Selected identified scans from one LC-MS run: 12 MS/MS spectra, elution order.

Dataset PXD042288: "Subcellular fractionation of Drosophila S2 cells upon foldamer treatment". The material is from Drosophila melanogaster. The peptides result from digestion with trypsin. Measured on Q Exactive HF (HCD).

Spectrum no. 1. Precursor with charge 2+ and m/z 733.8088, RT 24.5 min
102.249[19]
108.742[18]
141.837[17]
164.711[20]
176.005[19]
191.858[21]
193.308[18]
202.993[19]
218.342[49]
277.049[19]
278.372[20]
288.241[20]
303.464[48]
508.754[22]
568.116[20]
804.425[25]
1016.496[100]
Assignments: [(804.425, "y7"), (1016.496, "y9"), (508.754, "y9++"), (277.049, "b2")]
Potential peptides:
#1 C[+58.0055]DSSPDSAEDVRK (confidence 90%)
Species: Bos taurus; Measured neutral mass: 1465.603 Da

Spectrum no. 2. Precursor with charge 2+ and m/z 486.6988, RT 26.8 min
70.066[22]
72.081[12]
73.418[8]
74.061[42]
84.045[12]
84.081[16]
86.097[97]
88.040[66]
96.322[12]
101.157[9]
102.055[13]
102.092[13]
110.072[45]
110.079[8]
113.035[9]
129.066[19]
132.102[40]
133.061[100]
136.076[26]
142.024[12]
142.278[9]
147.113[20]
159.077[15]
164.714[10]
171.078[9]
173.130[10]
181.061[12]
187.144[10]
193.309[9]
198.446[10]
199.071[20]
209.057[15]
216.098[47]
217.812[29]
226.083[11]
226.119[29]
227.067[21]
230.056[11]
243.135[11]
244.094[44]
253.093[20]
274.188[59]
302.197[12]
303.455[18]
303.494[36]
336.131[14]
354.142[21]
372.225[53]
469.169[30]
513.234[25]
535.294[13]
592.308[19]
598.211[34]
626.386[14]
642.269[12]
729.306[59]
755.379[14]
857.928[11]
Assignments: [(132.102, "y1"), (513.234, "y4"), (642.269, "y5"), (729.306, "y6"), (244.094, "b2"), (243.135, "y2-H2O"), (226.083, "b2-H2O"), (227.067, "b2-NH3"), (88.040, "a1"), (216.098, "a2"), (336.131, "internal-SEH-H2O"), (354.142, "internal-SEH"), (469.169, "internal-SEHD"), (84.045, "immonium E-H2O"), (86.097, "immonium L/I"), (102.055, "immonium E"), (110.072, "immonium H")]
Potential peptides:
#1 DQSEHDEL (confidence 98%)
Chemical formula: C38H57N11O19; Theoretical neutral mass: 971.3832 Da; Explained intensity: 41%; Species: Drosophila melanogaster; Measured neutral mass: 971.383 Da; Stretches of unproven order: D1-Q2, H5-E7

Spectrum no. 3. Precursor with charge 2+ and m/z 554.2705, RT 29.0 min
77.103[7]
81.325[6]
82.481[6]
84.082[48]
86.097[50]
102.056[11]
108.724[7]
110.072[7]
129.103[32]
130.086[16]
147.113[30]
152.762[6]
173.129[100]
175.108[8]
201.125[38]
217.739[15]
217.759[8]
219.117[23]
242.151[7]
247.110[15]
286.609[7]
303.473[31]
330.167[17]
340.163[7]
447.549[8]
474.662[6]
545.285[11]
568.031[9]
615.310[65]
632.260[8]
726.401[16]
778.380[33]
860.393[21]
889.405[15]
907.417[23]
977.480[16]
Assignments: [(147.113, "y1"), (615.310, "y5"), (778.380, "y6"), (907.417, "y7"), (201.125, "b2"), (330.167, "b3"), (129.103, "y1-H2O"), (130.086, "y1-NH3"), (889.405, "y7-H2O"), (173.129, "a2"), (340.163, "internal-PNQ"), (84.082, "immonium K-NH3"), (86.097, "immonium L/I"), (102.056, "immonium E")]
Potential peptides:
#1 SLEYPNQEK (confidence 99%)
Chemical formula: C48H74N12O18; Theoretical neutral mass: 1106.5244 Da; Explained intensity: 66%; Measured neutral mass: 1106.526 Da; Stretches of unproven order: S1-L2, P5-E8

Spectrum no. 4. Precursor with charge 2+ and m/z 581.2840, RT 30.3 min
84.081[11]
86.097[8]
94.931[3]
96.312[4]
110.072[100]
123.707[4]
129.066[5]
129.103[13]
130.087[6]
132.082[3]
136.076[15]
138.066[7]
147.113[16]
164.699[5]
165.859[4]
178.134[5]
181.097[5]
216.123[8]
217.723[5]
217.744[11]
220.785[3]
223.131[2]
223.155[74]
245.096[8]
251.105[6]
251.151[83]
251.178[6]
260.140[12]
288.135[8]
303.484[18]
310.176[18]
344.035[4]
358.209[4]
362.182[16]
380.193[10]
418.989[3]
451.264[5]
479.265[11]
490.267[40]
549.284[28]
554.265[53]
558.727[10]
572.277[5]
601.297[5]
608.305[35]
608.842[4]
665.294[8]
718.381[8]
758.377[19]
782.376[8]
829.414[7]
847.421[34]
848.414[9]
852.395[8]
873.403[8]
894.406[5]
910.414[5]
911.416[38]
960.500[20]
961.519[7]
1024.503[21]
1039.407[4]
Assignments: [(147.113, "y1"), (310.176, "y2"), (554.265, "y4"), (782.376, "y6"), (911.416, "y7"), (1024.503, "y8"), (251.151, "b2"), (380.193, "b3"), (479.265, "b4"), (608.305, "b5"), (852.395, "b7"), (129.103, "y1-H2O"), (130.087, "y1-NH3"), (490.267, "y4-CH4SO"), (665.294, "y5-H2O"), (718.381, "y6-CH4SO"), (847.421, "y7-CH4SO"), (960.500, "y8-CH4SO"), (362.182, "b3-H2O"), (223.155, "a2"), (451.264, "a4"), (549.284, "p-CH4SO++"), (572.277, "p-H2O++"), (245.096, "internal-PM(+15.99)"), (84.081, "immonium K-NH3"), (86.097, "immonium L/I"), (110.072, "immonium H"), (136.076, "immonium Y")]
Potential peptides:
#1 HLEVEPM(+15.99)YK (confidence 99%)
Chemical formula: C52H80N12O16S; Theoretical neutral mass: 1160.5536 Da; Explained intensity: 76%; Species: Drosophila melanogaster; Measured neutral mass: 1160.553 Da; Stretches of unproven order: P6-M7

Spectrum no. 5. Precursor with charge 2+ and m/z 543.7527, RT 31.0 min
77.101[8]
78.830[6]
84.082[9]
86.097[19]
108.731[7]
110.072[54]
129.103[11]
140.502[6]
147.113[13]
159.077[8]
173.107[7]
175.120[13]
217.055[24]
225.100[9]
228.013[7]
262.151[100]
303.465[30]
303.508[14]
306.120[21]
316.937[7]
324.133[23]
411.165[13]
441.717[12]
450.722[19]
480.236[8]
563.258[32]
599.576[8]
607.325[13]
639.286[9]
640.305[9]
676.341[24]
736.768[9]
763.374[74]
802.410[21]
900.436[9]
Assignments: [(175.120, "y1"), (262.151, "y2"), (563.258, "y4"), (676.341, "y5"), (763.374, "y6"), (900.436, "y7"), (450.722, "y7++"), (324.133, "b3"), (411.165, "b4"), (441.717, "y7-H2O++"), (306.120, "b3-H2O"), (159.077, "a2"), (225.100, "internal-HS"), (86.097, "immonium L/I"), (110.072, "immonium H")]
Potential peptides:
#1 GEHSLWDSR (confidence 99%)
Chemical formula: C46H67N15O16; Theoretical neutral mass: 1085.4890 Da; Explained intensity: 66%; Measured neutral mass: 1085.491 Da; Stretches of unproven order: G1-E2, W6-D7

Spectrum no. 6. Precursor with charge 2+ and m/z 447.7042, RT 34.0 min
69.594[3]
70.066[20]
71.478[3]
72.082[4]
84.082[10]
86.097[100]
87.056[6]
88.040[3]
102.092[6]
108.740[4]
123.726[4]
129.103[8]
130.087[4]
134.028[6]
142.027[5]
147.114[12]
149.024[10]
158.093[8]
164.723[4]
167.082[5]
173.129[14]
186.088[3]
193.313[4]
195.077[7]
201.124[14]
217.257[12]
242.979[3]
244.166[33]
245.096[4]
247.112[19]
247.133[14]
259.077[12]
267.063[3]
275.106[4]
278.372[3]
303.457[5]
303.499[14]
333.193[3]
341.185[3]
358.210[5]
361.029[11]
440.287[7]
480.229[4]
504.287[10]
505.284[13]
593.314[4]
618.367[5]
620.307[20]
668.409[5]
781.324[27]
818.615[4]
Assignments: [(147.114, "y1"), (244.166, "y2"), (358.210, "y3"), (505.284, "y4"), (620.307, "y5"), (781.324, "y6"), (275.106, "b2"), (129.103, "y1-H2O"), (130.087, "y1-NH3"), (341.185, "y3-NH3"), (247.112, "a2"), (70.066, "immonium P"), (84.082, "immonium K-NH3"), (86.097, "immonium L/I"), (87.056, "immonium N"), (88.040, "immonium D")]
Potential peptides:
#1 LC[+58.0055]DFNPK (confidence 90%)
Species: Drosophila melanogaster; Measured neutral mass: 893.394 Da

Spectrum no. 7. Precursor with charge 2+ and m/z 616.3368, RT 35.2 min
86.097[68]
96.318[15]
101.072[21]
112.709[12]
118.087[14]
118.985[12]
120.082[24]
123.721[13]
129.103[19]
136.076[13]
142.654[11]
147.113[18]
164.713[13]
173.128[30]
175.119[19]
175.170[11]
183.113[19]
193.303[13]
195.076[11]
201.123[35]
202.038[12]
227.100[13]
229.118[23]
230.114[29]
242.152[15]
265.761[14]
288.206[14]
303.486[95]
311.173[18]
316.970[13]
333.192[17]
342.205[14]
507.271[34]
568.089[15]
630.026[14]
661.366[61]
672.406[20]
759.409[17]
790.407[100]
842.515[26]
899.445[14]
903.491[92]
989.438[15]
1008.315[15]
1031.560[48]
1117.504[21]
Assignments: [(175.119, "y1"), (333.192, "y3"), (661.366, "y6"), (790.407, "y7"), (903.491, "y8"), (1031.560, "y9"), (201.123, "b2"), (507.271, "y9-H2O++"), (183.113, "b2-H2O"), (311.173, "b3-H2O"), (173.128, "a2"), (230.114, "internal-TQ"), (242.152, "internal-QL"), (86.097, "immonium L/I"), (101.072, "immonium Q")]
Potential peptides:
#1 VTQLETNLSAR (confidence 99%)
Chemical formula: C51H90N16O19; Theoretical neutral mass: 1230.6568 Da; Explained intensity: 52%; Species: Drosophila melanogaster; Measured neutral mass: 1230.659 Da; Stretches of unproven order: V1-T2, T6-L8, S9-A10

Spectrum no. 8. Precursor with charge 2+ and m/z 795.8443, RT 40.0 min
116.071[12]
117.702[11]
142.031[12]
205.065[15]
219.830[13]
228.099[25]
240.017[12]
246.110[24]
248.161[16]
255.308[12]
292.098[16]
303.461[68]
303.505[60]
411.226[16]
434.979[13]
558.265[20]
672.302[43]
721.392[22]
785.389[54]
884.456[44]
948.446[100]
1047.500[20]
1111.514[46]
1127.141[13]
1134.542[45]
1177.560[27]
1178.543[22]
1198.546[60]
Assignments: [(248.161, "y2"), (411.226, "y3"), (558.265, "y4"), (672.302, "y5"), (785.389, "y6"), (948.446, "y7"), (1111.514, "y8"), (1198.546, "y9"), (246.110, "b3"), (721.392, "y6-CH4SO"), (884.456, "y7-CH4SO"), (228.099, "b3-H2O"), (205.065, "internal-GM(+15.99)"), (292.098, "internal-GM(+15.99)S")]
Potential peptides:
#1 STGM(+15.99)SYYLNM(+15.99)YTK (confidence 99%)
Chemical formula: C69H103N15O24S2; Theoretical neutral mass: 1589.6742 Da; Explained intensity: 60%; Species: Drosophila melanogaster; Measured neutral mass: 1589.674 Da; Stretches of unproven order: S1-G3, T12-K13

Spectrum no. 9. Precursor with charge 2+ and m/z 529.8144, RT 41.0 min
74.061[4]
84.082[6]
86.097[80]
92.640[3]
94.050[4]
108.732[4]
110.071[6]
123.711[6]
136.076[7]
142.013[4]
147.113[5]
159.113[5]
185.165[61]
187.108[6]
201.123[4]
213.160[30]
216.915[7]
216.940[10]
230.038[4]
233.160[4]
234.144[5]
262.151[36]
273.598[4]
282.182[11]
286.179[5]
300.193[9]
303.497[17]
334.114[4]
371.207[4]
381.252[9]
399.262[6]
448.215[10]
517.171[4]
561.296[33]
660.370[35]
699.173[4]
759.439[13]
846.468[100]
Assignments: [(262.151, "y2"), (448.215, "y4"), (561.296, "y5"), (660.370, "y6"), (759.439, "y7"), (846.468, "y8"), (213.160, "b2"), (300.193, "b3"), (399.262, "b4"), (282.182, "b3-H2O"), (381.252, "b4-H2O"), (185.165, "a2"), (159.113, "internal-VS-CO"), (187.108, "internal-VS"), (286.179, "internal-VSV"), (86.097, "immonium L/I")]
Potential peptides:
#1 LVSVVIADSR (confidence 99%)
Chemical formula: C46H83N13O15; Theoretical neutral mass: 1057.6132 Da; Explained intensity: 79%; Species: Drosophila melanogaster; Measured neutral mass: 1057.614 Da; Stretches of unproven order: L1-V2, A7-D8, S9-R10

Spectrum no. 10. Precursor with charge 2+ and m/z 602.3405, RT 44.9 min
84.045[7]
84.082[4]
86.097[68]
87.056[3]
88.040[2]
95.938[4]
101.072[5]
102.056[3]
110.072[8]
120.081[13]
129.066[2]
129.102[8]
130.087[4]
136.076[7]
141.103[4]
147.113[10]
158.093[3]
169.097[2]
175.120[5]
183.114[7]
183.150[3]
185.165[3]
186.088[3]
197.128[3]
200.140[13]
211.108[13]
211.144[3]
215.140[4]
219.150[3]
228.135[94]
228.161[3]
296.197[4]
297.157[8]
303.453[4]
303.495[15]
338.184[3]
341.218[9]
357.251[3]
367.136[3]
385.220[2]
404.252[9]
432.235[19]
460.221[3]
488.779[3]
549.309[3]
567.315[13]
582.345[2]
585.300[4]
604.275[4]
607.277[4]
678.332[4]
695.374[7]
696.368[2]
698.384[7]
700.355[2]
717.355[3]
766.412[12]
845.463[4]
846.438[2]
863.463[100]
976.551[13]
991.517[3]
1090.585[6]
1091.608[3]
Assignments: [(147.113, "y1"), (404.252, "y4"), (567.315, "y5"), (695.374, "y6"), (766.412, "y7"), (863.463, "y8"), (432.235, "y8++"), (976.551, "y9"), (488.779, "y9++"), (1090.585, "y10"), (228.135, "b2"), (341.218, "b3"), (129.102, "y1-H2O"), (130.087, "y1-NH3"), (549.309, "y5-H2O"), (846.438, "y8-NH3"), (211.108, "b2-NH3"), (200.140, "a2"), (141.103, "internal-PA-CO"), (169.097, "internal-PA"), (183.150, "internal-LP-CO"), (211.144, "internal-LP"), (297.157, "internal-PAQ"), (460.221, "internal-PAQY"), (604.275, "internal-PAQYGS"), (84.045, "immonium Q-NH3"), (84.082, "immonium K-NH3"), (86.097, "immonium L/I"), (87.056, "immonium N"), (101.072, "immonium Q"), (136.076, "immonium Y")]
Potential peptides:
#1 INLPAQYGSLK (confidence 99%)
Chemical formula: C55H90N14O16; Theoretical neutral mass: 1202.6659 Da; Explained intensity: 76%; Species: Drosophila melanogaster; Measured neutral mass: 1202.666 Da; Stretches of unproven order: G8-L10

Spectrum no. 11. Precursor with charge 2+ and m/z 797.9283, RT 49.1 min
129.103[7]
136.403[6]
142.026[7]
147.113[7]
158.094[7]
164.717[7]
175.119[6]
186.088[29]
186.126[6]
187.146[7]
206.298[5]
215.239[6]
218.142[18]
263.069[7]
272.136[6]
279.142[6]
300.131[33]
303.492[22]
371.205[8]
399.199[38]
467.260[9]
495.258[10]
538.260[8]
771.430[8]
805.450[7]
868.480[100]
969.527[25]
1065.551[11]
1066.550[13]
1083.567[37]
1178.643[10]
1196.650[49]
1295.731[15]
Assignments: [(147.113, "y1"), (771.430, "y7"), (868.480, "y8"), (969.527, "y9"), (1083.567, "y10"), (1196.650, "y11"), (1295.731, "y12"), (186.088, "b2"), (300.131, "b3"), (399.199, "b4"), (129.103, "y1-H2O"), (1065.551, "y10-H2O"), (1066.550, "y10-NH3"), (1178.643, "y11-H2O"), (495.258, "b5-NH3"), (158.094, "a2"), (272.136, "a3"), (371.205, "a4")]
Potential peptides:
#1 NANVLNTPPVDELAK (confidence 99%)
Chemical formula: C69H115N19O24; Theoretical neutral mass: 1593.8362 Da; Explained intensity: 76%; Species: Drosophila melanogaster; Measured neutral mass: 1593.842 Da; Stretches of unproven order: N1-A2, P9-A14

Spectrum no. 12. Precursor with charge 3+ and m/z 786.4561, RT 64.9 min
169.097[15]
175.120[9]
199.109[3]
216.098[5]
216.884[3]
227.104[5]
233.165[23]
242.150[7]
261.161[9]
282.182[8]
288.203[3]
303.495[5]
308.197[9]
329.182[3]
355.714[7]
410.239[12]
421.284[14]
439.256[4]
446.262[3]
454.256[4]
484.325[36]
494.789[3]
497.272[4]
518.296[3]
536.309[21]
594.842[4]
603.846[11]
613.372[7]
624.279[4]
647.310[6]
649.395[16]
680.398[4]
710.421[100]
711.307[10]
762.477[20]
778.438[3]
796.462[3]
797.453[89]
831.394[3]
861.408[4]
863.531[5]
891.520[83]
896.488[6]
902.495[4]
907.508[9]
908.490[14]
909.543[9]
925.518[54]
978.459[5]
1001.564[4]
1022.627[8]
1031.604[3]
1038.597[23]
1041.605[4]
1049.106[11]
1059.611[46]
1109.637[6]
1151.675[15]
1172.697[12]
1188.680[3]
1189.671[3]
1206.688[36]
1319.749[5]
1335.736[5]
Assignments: [(175.120, "y1"), (288.203, "y2"), (484.325, "y4"), (613.372, "y5"), (710.421, "y6"), (355.714, "y6++"), (797.453, "y7"), (925.518, "y8"), (1038.597, "y9"), (1109.637, "y10"), (1206.688, "y11"), (603.846, "y11++"), (1335.736, "y12"), (1049.106, "y19++"), (261.161, "b2"), (796.462, "b7"), (909.543, "b8"), (1022.627, "b9"), (1151.675, "b10"), (907.508, "y8-H2O"), (908.490, "y8-NH3"), (454.256, "y8-H2O++"), (1188.680, "y11-H2O"), (1189.671, "y11-NH3"), (594.842, "y11-H2O++"), (233.165, "a2"), (169.097, "internal-PA"), (199.109, "internal-EP-CO"), (216.098, "internal-QS"), (227.104, "internal-EP"), (242.150, "internal-LQ"), (282.182, "internal-PAL"), (308.197, "internal-IPP"), (329.182, "internal-LQS"), (410.239, "internal-PALQ"), (421.284, "internal-IPPL"), (439.256, "internal-PLLD"), (497.272, "internal-PALQS"), (536.309, "internal-PPLLD"), (649.395, "internal-PPLLDL")]
Potential peptides:
#1 FIPPLLDLLEPALQSPEPVLR (confidence 99%)
Chemical formula: C112H181N25O30; Theoretical neutral mass: 2356.3406 Da; Explained intensity: 71%; Measured neutral mass: 2356.346 Da; Stretches of unproven order: F1-I2, P3-D7, P18-V19